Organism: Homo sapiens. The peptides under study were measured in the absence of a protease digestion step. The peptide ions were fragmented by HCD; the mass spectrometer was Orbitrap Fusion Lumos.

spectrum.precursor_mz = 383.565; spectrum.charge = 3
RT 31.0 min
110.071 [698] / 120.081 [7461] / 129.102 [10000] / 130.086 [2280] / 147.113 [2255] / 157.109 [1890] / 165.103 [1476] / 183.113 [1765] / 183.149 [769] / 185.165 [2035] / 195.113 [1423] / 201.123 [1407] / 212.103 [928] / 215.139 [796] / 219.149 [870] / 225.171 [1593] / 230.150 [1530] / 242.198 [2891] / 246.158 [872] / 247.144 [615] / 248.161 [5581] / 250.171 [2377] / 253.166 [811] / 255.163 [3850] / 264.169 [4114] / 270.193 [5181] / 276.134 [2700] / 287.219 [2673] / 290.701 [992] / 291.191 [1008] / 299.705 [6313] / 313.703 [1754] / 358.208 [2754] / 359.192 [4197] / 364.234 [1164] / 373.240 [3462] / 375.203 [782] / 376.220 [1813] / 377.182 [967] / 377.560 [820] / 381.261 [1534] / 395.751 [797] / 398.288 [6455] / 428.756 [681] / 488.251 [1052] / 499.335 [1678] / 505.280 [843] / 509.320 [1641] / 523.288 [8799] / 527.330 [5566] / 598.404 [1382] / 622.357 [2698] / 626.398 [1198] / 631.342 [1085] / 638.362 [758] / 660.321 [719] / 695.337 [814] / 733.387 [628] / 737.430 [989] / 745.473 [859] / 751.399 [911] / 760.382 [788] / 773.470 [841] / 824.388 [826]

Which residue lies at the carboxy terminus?
Lysine (K)

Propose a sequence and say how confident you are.
RLKEVFQTK - very high, 99%

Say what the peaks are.
129.102 [y1-H2O]; 523.288 [y4]; 120.081 [imm(F)]; 398.288 [b3]; 248.161 [y2]; 527.330 [b4]; 270.193 [b2]; 359.192 [y3-NH3]; 264.169 [b4^2]; 255.163 [b4-H2O^2]; 242.198 [a2]; 358.208 [y3-H2O]; 276.134 [int. FQ]; 622.357 [y5]; 130.086 [y1-NH3]; 147.113 [y1]; 376.220 [y3]; 313.703 [b5^2]; 499.335 [a4]; 509.320 [b4-H2O]; 381.261 [b3-NH3]; 230.150 [y2-H2O]; 598.404 [a5]; 626.398 [b5]; 377.182 [int. FQT]; 751.399 [y6]; 219.149 [int. VF-CO]; 745.473 [a6]; 505.280 [y4-H2O]; 773.470 [b6]; 377.560 [p-H2O^3]; 253.166 [b2-NH3]; 375.203 [int. VFQ]; 733.387 [y6-H2O]; 247.144 [int. VF]

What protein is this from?
Mitotic spindle assembly checkpoint protein MAD1 (MAD1L1, Q9Y6D9), residues 617 to 625.

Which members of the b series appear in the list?
b2, b3, b4, b5 and b6.

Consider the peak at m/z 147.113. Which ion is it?
mz=147.113; ion=y1; description=the last residue (K), charge 1+